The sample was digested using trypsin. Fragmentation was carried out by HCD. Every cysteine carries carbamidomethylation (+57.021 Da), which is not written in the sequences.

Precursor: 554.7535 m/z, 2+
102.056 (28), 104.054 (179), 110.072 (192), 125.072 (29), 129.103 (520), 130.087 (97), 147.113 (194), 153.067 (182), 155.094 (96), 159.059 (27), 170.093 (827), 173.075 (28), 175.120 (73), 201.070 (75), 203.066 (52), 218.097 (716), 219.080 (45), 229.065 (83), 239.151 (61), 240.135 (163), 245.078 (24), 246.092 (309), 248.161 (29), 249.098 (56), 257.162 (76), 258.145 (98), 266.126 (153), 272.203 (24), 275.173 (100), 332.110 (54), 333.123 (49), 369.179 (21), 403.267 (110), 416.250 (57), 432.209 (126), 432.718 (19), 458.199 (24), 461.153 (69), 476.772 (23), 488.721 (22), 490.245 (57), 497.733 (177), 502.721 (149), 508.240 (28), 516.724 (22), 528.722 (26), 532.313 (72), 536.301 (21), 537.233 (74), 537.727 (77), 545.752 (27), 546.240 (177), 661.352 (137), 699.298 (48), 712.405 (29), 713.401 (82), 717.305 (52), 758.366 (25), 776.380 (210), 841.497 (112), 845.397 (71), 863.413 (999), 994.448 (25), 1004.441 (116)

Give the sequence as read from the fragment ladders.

Neutral mass 1107.492 Da (precursor m/z 554.7535, 2+).

Take water plus a proton (19.018) as the start and read the y series from the C-terminus:
y1 147.113: +128.095 = K
y2 275.173: +128.060 = Q
y3 403.267: +128.094 = K
y4 532.313: +129.046 = E
y5 661.352: +129.039 = E
y6 776.380: +115.028 = D
y7 863.413: +87.033 = S
y8 994.448: +131.035 = M
Interval from the last y ion to the full peptide (MH+): 114.05 = N

Here is the b series, read from the N-terminus and starting from a proton (1.007):
b2 246.092: +245.085 = a gap consistent with M + N
b3 333.123: +87.031 = S

With a calculated mass of 1107.487 Da, NMSDEEKQK is the matched peptide.

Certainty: 0.99
Peak labels: {"102.056": "imm(E)", "104.054": "imm(M)", "129.103": "y1-18", "130.087": "y1-17", "147.113": "y1", "201.070": "MS-18 internal", "203.066": "SD internal", "218.097": "a2", "219.080": "MS internal", "229.065": "b2-17", "245.078": "DE internal", "246.092": "b2", "257.162": "y2-18", "258.145": "y2-17", "275.173": "y2", "332.110": "SDE internal", "333.123": "b3", "403.267": "y3", "432.209": "y7^2", "461.153": "SDEE internal", "488.721": "y8-18^2", "497.733": "y8^2", "532.313": "y4", "545.752": "parent-18^2", "546.240": "parent-17^2", "661.352": "y5", "758.366": "y6-18", "776.380": "y6", "845.397": "y7-18", "863.413": "y7", "994.448": "y8"}